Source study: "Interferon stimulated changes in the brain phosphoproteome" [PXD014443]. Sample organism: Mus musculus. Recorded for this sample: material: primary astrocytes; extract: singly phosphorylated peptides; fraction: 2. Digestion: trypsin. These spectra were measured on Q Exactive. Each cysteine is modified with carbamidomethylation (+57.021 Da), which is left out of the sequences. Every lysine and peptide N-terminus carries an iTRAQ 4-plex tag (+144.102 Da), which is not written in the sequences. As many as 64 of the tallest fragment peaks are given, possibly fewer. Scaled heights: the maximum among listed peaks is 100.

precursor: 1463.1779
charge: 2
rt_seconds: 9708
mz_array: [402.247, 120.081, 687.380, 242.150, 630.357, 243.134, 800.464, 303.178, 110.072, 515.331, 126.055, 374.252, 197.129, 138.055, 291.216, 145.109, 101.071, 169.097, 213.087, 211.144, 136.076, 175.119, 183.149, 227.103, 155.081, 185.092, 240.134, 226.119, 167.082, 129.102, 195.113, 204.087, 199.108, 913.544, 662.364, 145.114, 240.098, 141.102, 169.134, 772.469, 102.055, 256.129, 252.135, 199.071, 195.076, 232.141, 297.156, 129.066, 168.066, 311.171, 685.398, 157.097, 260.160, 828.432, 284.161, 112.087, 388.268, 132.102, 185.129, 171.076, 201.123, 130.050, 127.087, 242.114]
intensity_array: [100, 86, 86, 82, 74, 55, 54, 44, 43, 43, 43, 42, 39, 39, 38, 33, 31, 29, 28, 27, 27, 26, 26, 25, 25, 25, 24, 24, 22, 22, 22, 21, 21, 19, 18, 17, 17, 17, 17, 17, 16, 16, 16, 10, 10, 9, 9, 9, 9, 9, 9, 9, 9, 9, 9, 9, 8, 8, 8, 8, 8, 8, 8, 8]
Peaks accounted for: 101.071 -> imm(Q) | 102.055 -> imm(E) | 132.102 -> y(1)+ | 145.109 -> intact tag | 232.141 -> b(1)+ | 242.150 -> y(2)-H2O+ | 243.134 -> y(2)-NH3+ | 260.160 -> y(2)+ | 303.178 -> b(2)+ | 374.252 -> a(3)+ | 402.247 -> b(3)+ | 515.331 -> b(4)+ | 630.357 -> b(5)+ | 687.380 -> b(6)+ | 772.469 -> a(7)+ | 800.464 -> b(7)+ | 913.544 -> b(8)+
Proposed peptide: SAVLDGILEQLEDEDNS(+79.97)DGEQALQL [0.90]
Modifications: phosphorylation on S17
Calculated mass: 2924.3298 Da
Bonds covered: 10 of 24
Protein's organism: Mus musculus
Order not fixed by the main ion series: E9-L23